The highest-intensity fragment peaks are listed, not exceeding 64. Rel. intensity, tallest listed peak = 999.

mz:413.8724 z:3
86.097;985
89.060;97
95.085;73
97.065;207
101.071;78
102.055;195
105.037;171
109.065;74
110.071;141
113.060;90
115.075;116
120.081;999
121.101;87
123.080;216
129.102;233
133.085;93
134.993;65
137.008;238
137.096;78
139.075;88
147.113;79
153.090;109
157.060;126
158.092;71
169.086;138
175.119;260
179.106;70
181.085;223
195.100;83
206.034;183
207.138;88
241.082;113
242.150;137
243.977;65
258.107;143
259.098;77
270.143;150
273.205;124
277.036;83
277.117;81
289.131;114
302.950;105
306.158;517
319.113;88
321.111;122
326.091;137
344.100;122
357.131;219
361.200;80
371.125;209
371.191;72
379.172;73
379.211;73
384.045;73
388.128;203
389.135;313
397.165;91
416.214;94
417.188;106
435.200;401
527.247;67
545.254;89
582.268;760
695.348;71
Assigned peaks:
ion	m/z
y_1 +R	175.119
y_2 +M	306.158
y_3 +E	435.200
y_4 +F	582.268
y_5 +L	695.348
b_4	416.214
b_5 +E	545.254
y_1-NH3	158.092
y_2-NH3	289.131
y_3-H2O	417.188
b_2-H2O	157.060
b_3-H2O	270.143
b_5-H2O	527.247
internal IQ	242.150
internal QE	258.107
internal FE	277.117
internal IQE	371.191
imm(L/I)	86.097
imm(Q)	101.071
imm(E)	102.055
imm(F)	120.081
Possible peptides: {"SSIQELFEMR": 0.99}
PTMs: none
Calculated mass: 1238.5965 Da
Explained intensity: 50%
Cleavages seen: 6 of 9
Observed mass: 1238.595 Da

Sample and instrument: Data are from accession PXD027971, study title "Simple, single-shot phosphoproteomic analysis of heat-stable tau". The study's record names Macaca mulatta and Rattus norvegicus. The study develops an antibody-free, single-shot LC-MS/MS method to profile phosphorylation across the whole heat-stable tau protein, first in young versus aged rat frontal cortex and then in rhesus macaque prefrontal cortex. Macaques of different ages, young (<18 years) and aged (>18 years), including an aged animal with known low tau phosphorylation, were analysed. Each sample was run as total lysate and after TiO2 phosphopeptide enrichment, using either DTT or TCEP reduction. Experimental condition: material: dorsolateral prefrontal cortex; time: 25.3 years of age; age group: aged; extract: heat-stable fraction, total lysate (unenriched). The peptides result from digestion with trypsin. Spectra were acquired on Q Exactive.